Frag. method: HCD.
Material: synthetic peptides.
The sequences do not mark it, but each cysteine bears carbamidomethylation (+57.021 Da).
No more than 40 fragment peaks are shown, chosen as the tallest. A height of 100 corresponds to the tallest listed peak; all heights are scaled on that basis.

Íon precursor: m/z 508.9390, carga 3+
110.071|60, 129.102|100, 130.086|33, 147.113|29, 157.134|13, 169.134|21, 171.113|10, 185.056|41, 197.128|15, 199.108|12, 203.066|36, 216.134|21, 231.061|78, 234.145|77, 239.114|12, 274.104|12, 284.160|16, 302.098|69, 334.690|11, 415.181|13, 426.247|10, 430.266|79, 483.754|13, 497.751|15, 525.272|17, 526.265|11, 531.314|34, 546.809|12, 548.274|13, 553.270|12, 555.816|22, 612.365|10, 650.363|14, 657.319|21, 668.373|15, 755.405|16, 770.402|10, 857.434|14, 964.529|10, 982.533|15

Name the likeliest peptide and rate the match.
DDALKNLSHTPVSK 0.99

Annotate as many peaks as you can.
110.07 → immonium H
129.10 → y1-H2O
130.09 → y1-NH3
147.11 → y1
169.13 → internal-PV-CO
171.11 → internal-TP-CO
197.13 → internal-PV
199.11 → internal-TP
203.07 → a2
216.13 → y2-H2O
231.06 → b2
234.15 → y2
239.11 → internal-HT
274.10 → a3
284.16 → internal-PVS
302.10 → b3
334.69 → y6^2
415.18 → b4
430.27 → y4
497.75 → b9^2
525.27 → b5-H2O
531.31 → y5
546.81 → y10-H2O^2
548.27 → b10^2
555.82 → y10^2
612.37 → y11^2
650.36 → y6-H2O
657.32 → b6
668.37 → y6
755.41 → y7
770.40 → b7
857.43 → b8
964.53 → y9-H2O
982.53 → y9